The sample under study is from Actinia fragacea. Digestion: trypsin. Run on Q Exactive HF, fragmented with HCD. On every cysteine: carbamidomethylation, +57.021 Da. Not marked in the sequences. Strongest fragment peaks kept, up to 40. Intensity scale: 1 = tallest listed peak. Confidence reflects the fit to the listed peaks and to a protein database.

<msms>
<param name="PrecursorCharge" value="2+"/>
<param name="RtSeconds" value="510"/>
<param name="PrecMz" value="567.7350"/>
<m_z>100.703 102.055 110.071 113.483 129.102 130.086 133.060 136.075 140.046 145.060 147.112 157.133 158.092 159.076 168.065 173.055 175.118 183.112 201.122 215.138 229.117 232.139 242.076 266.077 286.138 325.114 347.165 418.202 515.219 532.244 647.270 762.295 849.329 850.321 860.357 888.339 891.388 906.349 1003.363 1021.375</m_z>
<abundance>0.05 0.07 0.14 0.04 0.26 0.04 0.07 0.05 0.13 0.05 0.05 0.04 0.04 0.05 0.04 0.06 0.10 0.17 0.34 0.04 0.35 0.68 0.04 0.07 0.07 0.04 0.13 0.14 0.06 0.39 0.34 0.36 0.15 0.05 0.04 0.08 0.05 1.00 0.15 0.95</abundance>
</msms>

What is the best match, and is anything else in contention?
IDGSDDNADGR
Probability correct: 0.99

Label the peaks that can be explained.
internal-GS at 145.060 | y1-NH3 at 158.092 | internal-DG at 173.055 | y1 at 175.118 | a2 at 201.122 | b2 at 229.117 | y2 at 232.139 | b3 at 286.138 | y3 at 347.165 | y4 at 418.202 | y5-NH3 at 515.219 | y5 at 532.244 | y6 at 647.270 | y7 at 762.295 | y8 at 849.329 | y9-H2O at 888.339 | y9 at 906.349 | y10-H2O at 1003.363 | y10 at 1021.375

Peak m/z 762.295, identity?
m/z 762.295 is y7: the last 7 residues (DDNADGR), charge 1+.

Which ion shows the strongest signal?
m/z 906.349 is y9: the last 9 residues (GSDDNADGR), charge 1+.

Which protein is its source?
Reticulocalbin-3 (LOC116294963, A0A6P8HSW0, Actinia tenebrosa), residues 272 to 282.